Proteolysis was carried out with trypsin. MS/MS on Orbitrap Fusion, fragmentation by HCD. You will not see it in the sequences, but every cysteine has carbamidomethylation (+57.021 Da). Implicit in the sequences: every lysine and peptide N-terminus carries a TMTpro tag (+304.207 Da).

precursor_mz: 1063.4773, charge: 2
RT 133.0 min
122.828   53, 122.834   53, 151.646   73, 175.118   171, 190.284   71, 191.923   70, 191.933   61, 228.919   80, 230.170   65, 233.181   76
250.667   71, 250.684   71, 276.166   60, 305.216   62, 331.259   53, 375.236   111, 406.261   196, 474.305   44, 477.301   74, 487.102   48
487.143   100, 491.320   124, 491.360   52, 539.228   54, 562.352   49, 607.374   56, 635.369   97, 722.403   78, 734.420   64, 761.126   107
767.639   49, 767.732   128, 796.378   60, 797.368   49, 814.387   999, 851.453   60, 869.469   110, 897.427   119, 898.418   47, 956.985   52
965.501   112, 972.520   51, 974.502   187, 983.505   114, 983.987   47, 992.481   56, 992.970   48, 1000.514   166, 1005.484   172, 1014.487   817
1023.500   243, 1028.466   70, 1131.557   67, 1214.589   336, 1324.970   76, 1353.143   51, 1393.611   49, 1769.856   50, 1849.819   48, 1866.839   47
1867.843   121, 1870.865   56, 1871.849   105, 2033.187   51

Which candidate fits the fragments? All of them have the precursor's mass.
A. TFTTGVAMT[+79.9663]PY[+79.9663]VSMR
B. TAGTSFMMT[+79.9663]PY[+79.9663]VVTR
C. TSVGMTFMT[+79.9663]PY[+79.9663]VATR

(B)
Matched b and y ions per candidate: 2 for A, 12 for B and 3 for C.

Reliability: very high
Assignments: 175.12 is y1, 276.17 is y2, 305.22 is cleaved tag, 375.24 is y3, 406.26 is b1, 474.31 is y4, 477.30 is b2, 539.23 is internal PY[+79.9663]VV, 607.37 is a4, 635.37 is b4, 722.40 is b5, 796.38 is y6-H2O, 797.37 is y6-NH3, 814.39 is y6, 851.45 is b6-H2O, 869.47 is b6, 897.43 is y7-H3PO4, 972.52 is a7, 1000.51 is b7, 1014.49 is p-H3PO4^2, 1028.47 is y8-H3PO4, 1131.56 is b8, 1214.59 is b9-H3PO4, 1393.61 is y11-H3PO4